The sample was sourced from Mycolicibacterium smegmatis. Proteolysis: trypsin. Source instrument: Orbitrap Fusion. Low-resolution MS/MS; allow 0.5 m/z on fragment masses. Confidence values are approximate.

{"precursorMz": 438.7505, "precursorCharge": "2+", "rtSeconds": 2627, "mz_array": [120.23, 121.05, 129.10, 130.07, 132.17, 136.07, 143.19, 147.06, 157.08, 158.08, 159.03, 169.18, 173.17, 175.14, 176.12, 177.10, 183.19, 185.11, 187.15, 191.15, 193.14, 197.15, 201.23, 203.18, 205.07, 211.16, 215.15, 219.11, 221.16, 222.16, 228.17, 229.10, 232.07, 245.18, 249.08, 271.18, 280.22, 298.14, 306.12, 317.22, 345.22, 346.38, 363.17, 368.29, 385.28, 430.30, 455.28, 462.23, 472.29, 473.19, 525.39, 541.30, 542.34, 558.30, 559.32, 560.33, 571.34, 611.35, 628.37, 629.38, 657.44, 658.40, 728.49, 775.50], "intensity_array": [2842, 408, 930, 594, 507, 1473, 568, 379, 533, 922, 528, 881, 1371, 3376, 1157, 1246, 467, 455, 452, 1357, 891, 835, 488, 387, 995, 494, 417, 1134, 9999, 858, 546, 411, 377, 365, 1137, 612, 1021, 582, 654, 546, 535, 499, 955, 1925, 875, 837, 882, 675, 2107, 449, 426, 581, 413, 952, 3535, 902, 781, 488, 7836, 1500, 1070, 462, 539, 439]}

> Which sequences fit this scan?
FGIPVTSR
Confidence: firm, 99%

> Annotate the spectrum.
mz,ion
157.08,y1-H2O
158.08,y1-NH3
175.14,y1
177.10,a2
187.15,b2-H2O
205.07,b2
245.18,y2-NH3
280.22,y5++
345.22,y3-H2O
363.17,y3
462.23,y4
541.30,y5-H2O
559.32,y5
560.33,y5 iso1